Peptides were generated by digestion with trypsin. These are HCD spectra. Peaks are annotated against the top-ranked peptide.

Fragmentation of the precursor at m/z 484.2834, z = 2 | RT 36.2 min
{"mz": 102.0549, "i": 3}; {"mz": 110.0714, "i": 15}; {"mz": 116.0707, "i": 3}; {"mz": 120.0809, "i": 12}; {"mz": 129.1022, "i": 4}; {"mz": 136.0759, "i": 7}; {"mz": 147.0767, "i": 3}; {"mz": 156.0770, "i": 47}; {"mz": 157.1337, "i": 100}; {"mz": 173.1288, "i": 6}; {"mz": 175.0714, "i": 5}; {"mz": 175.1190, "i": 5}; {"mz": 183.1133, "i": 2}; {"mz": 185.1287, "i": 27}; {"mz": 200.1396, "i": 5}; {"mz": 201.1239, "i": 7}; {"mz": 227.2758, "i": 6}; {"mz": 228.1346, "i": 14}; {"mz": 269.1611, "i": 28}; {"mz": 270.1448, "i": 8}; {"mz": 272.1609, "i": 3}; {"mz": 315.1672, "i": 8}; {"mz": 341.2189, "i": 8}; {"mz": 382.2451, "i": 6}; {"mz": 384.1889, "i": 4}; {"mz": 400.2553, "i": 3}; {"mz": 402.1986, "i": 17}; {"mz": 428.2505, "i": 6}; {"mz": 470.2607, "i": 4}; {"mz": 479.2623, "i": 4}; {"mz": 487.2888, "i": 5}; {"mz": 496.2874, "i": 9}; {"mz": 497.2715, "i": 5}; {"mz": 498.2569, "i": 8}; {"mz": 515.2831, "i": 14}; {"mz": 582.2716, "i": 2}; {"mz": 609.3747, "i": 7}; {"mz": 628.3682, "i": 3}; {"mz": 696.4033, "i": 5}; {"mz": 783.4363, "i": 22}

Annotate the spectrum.
y1 +H	156.0770
y2 +I	269.1611
y3 +I	382.2451
y4 +N	496.2874
y5 +L	609.3747
y6 +S	696.4033
y7 +S	783.4363
b2 +AL	185.1287
b3 +S	272.1609
y4-NH3	479.2623
a2	157.1337
internal SS-CO	147.0767
internal LS-CO	173.1288
internal SS	175.0714
internal LS-H2O	183.1133
internal LN-CO	200.1396
internal LS	201.1239
internal LN	228.1346
internal SLN	315.1672
internal LNI	341.2189
internal SSLN	402.1986
internal SLNI	428.2505
immonium H	110.0714

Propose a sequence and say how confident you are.
ALSSLNIIH (confident, 99%)